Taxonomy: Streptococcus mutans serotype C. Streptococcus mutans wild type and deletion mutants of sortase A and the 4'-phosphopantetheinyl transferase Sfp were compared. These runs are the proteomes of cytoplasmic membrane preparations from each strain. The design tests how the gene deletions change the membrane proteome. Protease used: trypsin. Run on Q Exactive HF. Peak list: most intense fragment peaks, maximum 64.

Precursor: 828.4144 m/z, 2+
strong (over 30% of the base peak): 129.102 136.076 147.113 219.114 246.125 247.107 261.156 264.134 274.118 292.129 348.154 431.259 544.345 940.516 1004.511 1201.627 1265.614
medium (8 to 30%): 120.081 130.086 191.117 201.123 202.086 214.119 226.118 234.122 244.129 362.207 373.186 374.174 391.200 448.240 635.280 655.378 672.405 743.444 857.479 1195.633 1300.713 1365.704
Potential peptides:
1) QYVNFM(+15.99)NAQLGINK (confidence 99%)
Modifications: oxidation on M6
Formula: C73H114N20O22S
Mass error: +0.3 ppm
Explained intensity: 72%
Cleavages seen: 10 of 13
Observed mass: 1654.814 Da
Assignments:
mz,ion
120.081,imm. F
129.102,y1-H2O
130.086,y1-NH3
136.076,imm. Y
147.113,y1
214.119,internal VN
244.129,y2-NH3
261.156,y2
264.134,a2
274.118,b2-H2O
292.129,b2
373.186,b3-H2O
374.174,b3-NH3
391.200,b3
431.259,y4
544.345,y5
635.280,b5-NH3
655.378,y6-NH3
672.405,y6
743.444,y7
857.479,y8
940.516,y9-CH4SO
1004.511,y9
1201.627,y11-CH4SO
1265.614,y11